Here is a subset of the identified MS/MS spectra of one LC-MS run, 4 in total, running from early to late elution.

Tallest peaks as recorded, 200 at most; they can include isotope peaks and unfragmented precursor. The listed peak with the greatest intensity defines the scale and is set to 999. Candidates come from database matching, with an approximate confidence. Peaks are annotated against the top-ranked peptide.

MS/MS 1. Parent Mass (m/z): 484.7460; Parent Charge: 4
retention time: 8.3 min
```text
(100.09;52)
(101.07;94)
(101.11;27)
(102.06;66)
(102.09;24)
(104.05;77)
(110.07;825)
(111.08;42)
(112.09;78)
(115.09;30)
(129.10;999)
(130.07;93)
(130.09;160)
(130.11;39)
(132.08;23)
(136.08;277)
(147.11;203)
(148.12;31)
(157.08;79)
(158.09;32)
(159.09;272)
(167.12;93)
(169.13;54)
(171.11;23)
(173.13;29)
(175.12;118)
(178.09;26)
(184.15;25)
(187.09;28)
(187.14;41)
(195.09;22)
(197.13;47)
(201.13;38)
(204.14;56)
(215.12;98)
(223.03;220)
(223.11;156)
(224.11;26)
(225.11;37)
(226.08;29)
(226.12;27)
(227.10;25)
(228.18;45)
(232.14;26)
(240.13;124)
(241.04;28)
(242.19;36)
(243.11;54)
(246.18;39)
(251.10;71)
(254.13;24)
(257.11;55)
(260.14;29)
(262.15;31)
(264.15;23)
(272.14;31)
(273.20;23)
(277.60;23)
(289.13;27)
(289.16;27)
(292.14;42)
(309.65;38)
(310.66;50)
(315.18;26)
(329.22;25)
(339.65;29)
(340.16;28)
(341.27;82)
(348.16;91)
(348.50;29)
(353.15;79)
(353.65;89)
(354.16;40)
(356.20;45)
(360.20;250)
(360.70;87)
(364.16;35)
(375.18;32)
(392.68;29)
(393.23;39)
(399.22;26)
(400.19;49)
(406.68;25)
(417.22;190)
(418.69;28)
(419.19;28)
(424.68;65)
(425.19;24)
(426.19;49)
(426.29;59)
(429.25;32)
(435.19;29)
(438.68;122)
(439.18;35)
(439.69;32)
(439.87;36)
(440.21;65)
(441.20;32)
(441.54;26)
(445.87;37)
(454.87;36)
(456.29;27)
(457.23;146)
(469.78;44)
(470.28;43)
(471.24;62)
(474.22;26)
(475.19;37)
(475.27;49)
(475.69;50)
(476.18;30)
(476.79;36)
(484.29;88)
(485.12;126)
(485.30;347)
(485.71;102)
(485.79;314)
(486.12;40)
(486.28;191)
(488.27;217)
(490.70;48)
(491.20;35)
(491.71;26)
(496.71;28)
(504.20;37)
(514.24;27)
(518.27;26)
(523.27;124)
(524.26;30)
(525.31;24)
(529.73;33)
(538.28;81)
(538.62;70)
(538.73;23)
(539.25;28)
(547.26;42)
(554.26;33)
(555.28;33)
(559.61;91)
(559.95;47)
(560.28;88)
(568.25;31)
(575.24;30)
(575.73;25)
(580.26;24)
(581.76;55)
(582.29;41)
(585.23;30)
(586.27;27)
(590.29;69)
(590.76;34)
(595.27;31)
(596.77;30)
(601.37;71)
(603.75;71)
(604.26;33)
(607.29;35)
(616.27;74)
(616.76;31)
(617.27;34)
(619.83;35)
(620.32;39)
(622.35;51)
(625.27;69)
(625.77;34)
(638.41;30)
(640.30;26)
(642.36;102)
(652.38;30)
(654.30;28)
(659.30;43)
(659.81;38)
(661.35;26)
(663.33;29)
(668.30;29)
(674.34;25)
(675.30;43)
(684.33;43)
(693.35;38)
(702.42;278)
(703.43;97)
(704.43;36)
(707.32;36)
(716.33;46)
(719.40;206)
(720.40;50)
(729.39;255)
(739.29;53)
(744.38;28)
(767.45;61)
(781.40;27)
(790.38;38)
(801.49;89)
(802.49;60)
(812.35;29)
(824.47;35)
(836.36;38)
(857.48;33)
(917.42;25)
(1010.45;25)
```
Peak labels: 147.11: y1 +K | 246.18: y2 +V | 601.37: y5 +IQN | 702.42: y6 +T | 801.49: y7 +V | 469.78: y8^2 +H | 619.83: y11^2 +GNE | 693.35: y12^2 +M(ox) | 790.38: y14^2 +GH | 559.61: y15^3 +P | 260.14: b2 +KM | 435.19: b8^2 | 568.25: b10^2 +EH | 668.30: b12^2 +VT | 445.87: b12^3 | 129.10: y1-H2O | 130.09: y1-NH3 | 470.28: y4-H2O | 661.35: y12-CH4SO^2 | 243.11: b2-NH3 | 426.19: b8-H2O^2 | 490.70: b9-H2O^2 | 659.30: b12-H2O^2 | 716.33: b13-NH3^2 | 101.11: a1 | 292.14: internal-PGH | 356.20: internal-IQN | 439.18: internal-PGHM(ox) | 101.07: imm(Q) | 102.06: imm(E) | 104.05: imm(M) | 110.07: imm(H) | 111.08: imm(H) M+1 | 130.11: y1-H2O M+1 | 148.12: y1 M+1 | 491.20: b9-H2O^2 M+1 | 491.71: b9-H2O^2 M+2 | 559.95: y15^3 M+1 | 659.81: b12-H2O^2 M+1 | 703.43: y6 M+1 | 704.43: y6 M+2 | 802.49: y7 M+1
Potential peptides:
1. KMPGHM(ox)GNEHVTIQNVK 0.95
Modified residues: oxidation on M6; Monoisotopic mass: 1934.9455 Da; Bond coverage: 11 of 16; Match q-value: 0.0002

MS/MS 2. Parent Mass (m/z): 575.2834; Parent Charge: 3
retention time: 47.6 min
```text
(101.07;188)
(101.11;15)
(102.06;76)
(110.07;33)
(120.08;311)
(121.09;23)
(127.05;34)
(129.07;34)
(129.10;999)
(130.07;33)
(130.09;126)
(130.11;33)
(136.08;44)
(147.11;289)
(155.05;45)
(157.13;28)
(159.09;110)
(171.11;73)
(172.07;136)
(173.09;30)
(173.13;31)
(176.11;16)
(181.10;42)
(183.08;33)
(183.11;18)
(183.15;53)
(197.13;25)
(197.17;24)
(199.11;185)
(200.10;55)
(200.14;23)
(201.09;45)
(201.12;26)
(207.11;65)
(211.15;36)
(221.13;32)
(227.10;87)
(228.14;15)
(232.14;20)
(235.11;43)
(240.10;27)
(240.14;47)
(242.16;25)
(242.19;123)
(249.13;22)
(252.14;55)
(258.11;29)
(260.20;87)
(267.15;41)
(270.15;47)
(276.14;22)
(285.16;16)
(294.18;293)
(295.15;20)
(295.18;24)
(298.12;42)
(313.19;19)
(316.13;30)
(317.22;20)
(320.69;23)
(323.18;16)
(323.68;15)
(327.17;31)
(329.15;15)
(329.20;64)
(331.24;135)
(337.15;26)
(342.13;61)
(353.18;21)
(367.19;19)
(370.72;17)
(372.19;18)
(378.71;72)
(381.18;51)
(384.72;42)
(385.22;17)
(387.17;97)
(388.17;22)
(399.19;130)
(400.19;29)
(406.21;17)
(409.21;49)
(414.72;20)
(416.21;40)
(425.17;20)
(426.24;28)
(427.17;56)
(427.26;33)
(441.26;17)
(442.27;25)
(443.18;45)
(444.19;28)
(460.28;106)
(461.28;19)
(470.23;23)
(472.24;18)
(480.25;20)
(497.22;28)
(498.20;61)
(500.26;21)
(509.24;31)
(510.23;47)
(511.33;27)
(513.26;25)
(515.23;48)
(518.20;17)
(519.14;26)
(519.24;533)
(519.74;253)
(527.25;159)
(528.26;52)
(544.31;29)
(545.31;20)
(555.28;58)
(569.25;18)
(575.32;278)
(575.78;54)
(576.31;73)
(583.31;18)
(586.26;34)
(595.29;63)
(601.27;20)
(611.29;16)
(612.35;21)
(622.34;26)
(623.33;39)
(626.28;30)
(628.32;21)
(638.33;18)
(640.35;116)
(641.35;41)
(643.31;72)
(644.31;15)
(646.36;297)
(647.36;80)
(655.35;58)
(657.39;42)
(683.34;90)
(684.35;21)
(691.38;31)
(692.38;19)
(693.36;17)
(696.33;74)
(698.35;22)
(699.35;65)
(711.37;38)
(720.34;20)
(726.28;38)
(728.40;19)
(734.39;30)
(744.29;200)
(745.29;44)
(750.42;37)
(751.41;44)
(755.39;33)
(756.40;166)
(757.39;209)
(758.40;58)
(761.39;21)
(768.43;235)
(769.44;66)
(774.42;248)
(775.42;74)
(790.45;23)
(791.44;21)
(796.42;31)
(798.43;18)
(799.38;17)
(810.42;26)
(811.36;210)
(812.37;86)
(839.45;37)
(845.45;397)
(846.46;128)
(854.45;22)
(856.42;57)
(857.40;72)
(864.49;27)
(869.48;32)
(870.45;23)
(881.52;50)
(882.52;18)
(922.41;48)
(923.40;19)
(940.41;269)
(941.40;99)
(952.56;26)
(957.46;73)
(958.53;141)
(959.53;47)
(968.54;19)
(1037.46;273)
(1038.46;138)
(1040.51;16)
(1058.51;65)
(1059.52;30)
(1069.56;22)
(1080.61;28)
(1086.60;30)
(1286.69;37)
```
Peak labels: 147.11: y1 +K | 260.20: y2 +L | 317.22: y3 +G | 698.35: y6 +DEH | 856.42: y8 +GT | 957.46: y9 +T | 1058.51: y10 +T | 720.34: y13^2 +SFF | 172.07: b2 +GN | 285.16: b3 +L | 372.19: b4 +S | 129.10: y1-H2O | 130.09: y1-NH3 | 470.23: y9-H2O^2 | 1040.51: y10-H2O | 155.05: b2-NH3 | 101.11: imm(K) | 102.06: imm(E) | 110.07: imm(H) | 120.08: imm(F) | 121.09: imm(F) M+1 | 130.11: y1-H2O M+1 | 1059.52: y10 M+1
Potential peptides:
1. GNLSFFTTGTDEHGLK 0.90
Modified residues: none; Monoisotopic mass: 1722.8213 Da; Bond coverage: 10 of 15; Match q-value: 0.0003
Looks chimeric with: IKPTAEQLAQWEALK [z=3] - 242.19: b2 | 331.24: y3 | 460.28: y4 | 511.33: b5 | 646.36: y5 | 768.43: b7 | 774.42: y6 | 845.45: y7 | 881.52: b8 | 952.56: b9 | 958.53: y8 | 1080.61: b10 | 1086.60: y9

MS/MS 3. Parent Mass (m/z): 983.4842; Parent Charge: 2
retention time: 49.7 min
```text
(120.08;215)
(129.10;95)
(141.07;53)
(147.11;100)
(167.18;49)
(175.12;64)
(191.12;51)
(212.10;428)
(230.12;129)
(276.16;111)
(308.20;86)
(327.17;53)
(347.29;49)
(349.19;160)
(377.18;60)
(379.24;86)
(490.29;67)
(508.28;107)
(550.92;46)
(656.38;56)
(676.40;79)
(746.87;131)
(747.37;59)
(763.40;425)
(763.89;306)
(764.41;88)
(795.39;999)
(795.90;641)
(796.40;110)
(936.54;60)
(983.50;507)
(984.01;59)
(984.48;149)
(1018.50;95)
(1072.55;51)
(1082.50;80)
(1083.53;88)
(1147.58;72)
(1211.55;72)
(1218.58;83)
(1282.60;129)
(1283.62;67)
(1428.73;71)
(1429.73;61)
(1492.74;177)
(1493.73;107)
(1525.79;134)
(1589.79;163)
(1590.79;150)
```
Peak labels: 147.11: y1 +K | 276.16: y2 +E | 490.29: y4 +TI | 676.40: y6 +SV | 1082.50: y10 | 1211.55: y11 +E | 1282.60: y12 +A | 1492.74: y14 +PI | 746.87: y14^2 | 1589.79: y15 +P | 795.39: y15^2 | 230.12: b3 +ASA | 377.18: b4 +F | 129.10: y1-H2O | 1428.73: y14-CH4SO | 1525.79: y15-CH4SO | 763.40: y15-CH4SO^2 | 141.07: b2-H2O | 212.10: b3-H2O | 349.19: a4 | 308.20: internal-PPI | 379.24: internal-PPIA | 508.28: internal-PPIAE | 120.08: imm(F) | 747.37: y14^2 M+1 | 763.89: y15-CH4SO^2 M+1 | 795.90: y15^2 M+1 | 796.40: y15^2 M+2 | 1429.73: y14-CH4SO M+1 | 1493.73: y14 M+1 | 1590.79: y15 M+1
Potential peptides:
1. ASAFPPIAEGSM(ox)DSVTIEK 0.99
Modified residues: oxidation on M12; Monoisotopic mass: 1964.9401 Da; Bond coverage: 10 of 18; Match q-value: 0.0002

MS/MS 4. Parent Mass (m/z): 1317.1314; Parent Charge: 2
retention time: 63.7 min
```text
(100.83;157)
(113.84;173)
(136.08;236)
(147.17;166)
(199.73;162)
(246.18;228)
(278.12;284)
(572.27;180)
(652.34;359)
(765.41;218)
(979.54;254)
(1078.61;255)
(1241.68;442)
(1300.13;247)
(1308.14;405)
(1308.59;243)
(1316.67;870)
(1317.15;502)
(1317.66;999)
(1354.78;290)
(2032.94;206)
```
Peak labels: 246.18: y2 +VK | 652.34: y5 +NYE | 765.41: y6 +L | 979.54: y8 +TL | 1078.61: y9 +V | 1241.68: y10 +Y | 1354.78: y11 +I | 1308.14: parent-H2O^2 | 1308.59: parent-NH3^2 | 278.12: internal-YN | 136.08: imm(Y)
Potential peptides:
1. ETYNYNNNEHIYVTLLNYEVK 0.90
Modified residues: none; Monoisotopic mass: 2632.2445 Da; Bond coverage: 7 of 20; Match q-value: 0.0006

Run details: Origin (species): Saccharomyces cerevisiae. Experimental condition: material: mitochondria; genotype: fmp40 deletion; method: Orbitrap Exploris 480, DDA positive mode. Digestion enzyme: trypsin. Fragmented using HCD.